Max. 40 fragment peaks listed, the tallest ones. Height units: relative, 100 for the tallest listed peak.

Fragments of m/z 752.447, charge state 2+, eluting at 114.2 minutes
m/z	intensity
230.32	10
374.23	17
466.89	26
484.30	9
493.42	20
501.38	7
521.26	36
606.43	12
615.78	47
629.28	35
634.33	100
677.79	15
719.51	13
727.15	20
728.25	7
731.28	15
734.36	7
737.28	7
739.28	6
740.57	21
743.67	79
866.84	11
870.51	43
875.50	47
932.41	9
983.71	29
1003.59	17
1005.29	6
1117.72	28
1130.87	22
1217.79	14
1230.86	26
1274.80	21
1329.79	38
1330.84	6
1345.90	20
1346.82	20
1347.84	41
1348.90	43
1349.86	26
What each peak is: 501.38 is y(4), 629.28 is y(6) +GA, 870.51 is y(8) +LQ, 983.71 is y(9) +L, 1130.87 is y(10) +F, 1217.79 is y(11) +S, 374.23 is b(2) +[+229.1629]-GS, 521.26 is b(3) +F, 634.33 is b(4) +L, 875.50 is b(6) +LQ, 932.41 is b(7) +G, 1003.59 is b(8) +A, 1117.72 is b(9) +N, 1230.86 is b(10) +L, 1329.79 is b(11) +V, 484.30 is y(4)-NH3, 493.42 is a(3), 606.43 is a(4), 719.51 is a(5), 743.67 is parent-H2O^2, 1330.84 is b(11)+i
Suggested sequence: [+229.1629]-GSFLLQGANLVR
How sure: confident
PTMs: a TMT 6/10/11-plex tag on the N-terminus | Elemental formula: C65[13C]4H115N18[15N]O18 | Calculated mass: 1502.8772 Da | Explained intensity: 62% | Cleavages seen: 10 of 11 | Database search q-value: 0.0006 | Taxon: Paratrimastix pyriformis | Measured neutral mass: 1502.879 Da | Order taken from the database: L5-Q6

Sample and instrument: Species of origin: Paratrimastix pyriformis. The peptides result from digestion with trypsin. MS/MS on Orbitrap Fusion, fragmentation by CID. Expect fragment mass errors of up to 0.5 m/z.